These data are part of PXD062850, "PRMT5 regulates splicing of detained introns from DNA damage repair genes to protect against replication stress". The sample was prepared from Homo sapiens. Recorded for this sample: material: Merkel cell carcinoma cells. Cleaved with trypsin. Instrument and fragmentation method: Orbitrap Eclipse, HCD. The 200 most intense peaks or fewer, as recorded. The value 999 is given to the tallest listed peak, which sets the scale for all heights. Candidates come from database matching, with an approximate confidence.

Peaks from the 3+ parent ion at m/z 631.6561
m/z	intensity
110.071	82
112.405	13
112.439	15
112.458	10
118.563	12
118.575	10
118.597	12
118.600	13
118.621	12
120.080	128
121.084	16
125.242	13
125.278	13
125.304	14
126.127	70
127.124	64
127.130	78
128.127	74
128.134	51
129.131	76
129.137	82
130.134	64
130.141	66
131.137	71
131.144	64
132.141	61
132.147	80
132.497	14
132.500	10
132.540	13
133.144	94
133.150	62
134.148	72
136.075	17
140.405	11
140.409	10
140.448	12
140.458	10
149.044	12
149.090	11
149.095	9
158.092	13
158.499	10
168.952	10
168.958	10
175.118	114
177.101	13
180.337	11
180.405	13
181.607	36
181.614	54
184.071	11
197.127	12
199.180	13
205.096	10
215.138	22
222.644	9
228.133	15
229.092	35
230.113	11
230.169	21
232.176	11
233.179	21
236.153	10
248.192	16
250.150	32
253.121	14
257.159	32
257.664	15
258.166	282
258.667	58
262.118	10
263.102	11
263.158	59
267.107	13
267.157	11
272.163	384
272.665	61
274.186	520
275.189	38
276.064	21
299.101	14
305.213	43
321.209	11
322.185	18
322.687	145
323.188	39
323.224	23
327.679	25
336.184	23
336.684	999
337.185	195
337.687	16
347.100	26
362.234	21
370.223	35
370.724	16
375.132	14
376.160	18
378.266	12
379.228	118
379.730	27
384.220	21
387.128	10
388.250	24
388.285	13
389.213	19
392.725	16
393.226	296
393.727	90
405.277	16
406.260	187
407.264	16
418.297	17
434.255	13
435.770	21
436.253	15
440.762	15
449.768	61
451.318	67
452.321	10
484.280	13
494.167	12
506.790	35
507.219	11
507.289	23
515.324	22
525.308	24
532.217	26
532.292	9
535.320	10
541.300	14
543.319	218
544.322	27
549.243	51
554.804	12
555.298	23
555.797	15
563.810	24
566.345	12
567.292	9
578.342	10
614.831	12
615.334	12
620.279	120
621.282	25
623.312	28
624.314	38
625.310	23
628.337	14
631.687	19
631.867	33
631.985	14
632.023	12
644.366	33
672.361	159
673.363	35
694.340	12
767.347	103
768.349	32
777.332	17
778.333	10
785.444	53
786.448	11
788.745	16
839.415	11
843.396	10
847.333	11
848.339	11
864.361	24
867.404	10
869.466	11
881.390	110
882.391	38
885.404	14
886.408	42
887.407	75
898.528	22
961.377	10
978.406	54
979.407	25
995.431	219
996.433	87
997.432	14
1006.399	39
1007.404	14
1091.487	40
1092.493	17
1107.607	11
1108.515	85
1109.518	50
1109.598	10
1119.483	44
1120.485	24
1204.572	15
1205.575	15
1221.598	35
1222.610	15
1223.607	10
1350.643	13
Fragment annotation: y1 (175.118), y2 (274.186), y3 (389.213), y4 (549.243), y5 (620.279), y6 (767.347), y7 (881.390), y8 (995.431), y9 (1108.515), y10 (1221.598), y11 (1350.643), b1 (406.260), b2 (543.319), b2++ (272.163), b3 (672.361), b3++ (336.684), b4 (785.444), b4++ (393.226), b5 (898.528), b5++ (449.768), b6++ (506.790), b7++ (563.810), y1-NH3 (158.092), y2-NH3 (257.159), y4-NH3 (532.217), y7-NH3 (864.361), y8-NH3 (978.406), y9-NH3 (1091.487), y10-NH3 (1204.572), b2-H2O (525.308), b2-H2O++ (263.158), b3-H2O++ (327.679), b4-H2O++ (384.220), b5-H2O++ (440.762), b7-H2O++ (554.804), b7-NH3++ (555.298), b8-H2O++ (628.337), a1 (378.266), a2 (515.324), a3 (644.366), internal-LN (228.133), internal-NN (229.092), internal-NF (262.118), internal-HE (267.107), internal-C(cam)D (276.064), internal-AC(cam)D (347.100), internal-C(cam)DV (375.132), internal-NNF (376.160), internal-FAC(cam)D (494.167), imm H (110.071), imm F (120.080), intact tag (305.213), reporter ion (126.127), reporter ion (127.124), reporter ion (127.130), reporter ion (128.127), reporter ion (128.134), reporter ion (129.131), reporter ion (129.137), reporter ion (130.134), reporter ion (130.141), reporter ion (131.137), reporter ion (131.144), reporter ion (132.141), reporter ion (132.147), reporter ion (133.144), reporter ion (133.150), reporter ion (134.148), imm F iso1 (121.084), b2++ iso1 (272.665), y2 iso1 (275.189), b3++ iso1 (337.185), b3++ iso2 (337.687), b4++ iso1 (393.727), b1 iso1 (407.264), b6++ iso1 (507.289), b2 iso1 (544.322), b7-NH3++ iso1 (555.797), y5 iso1 (621.282), b3 iso1 (673.363), y6 iso1 (768.349), b4 iso1 (786.448), y7 iso1 (882.391), y8-NH3 iso1 (979.407), y8 iso1 (996.433), y8 iso2 (997.432), y9-NH3 iso1 (1092.493), y9 iso1 (1109.518), y10-NH3 iso1 (1205.575), y10 iso1 (1222.610), y10 iso2 (1223.607)
Possible sequences:
1. (tmtpro)-THELLNNFAC(cam)DVR: confident
Modified residues: a TMTpro tag on the N-terminus and carbamidomethylation on C10 | Molecular formula: C75[13C]7H130N22[15N]2O25S | Monoisotopic mass: 1891.9535 Da | Backbone bonds with an ion: 12 of 12 | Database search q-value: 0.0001 | Protein match: Pseudouridylate synthase PUS7L (PUS7L, Q9H0K6) | Protein positions: 133-145 | Protein's organism: Homo sapiens | Neutral mass: 1891.946 Da | Order not fixed by the main ion series: none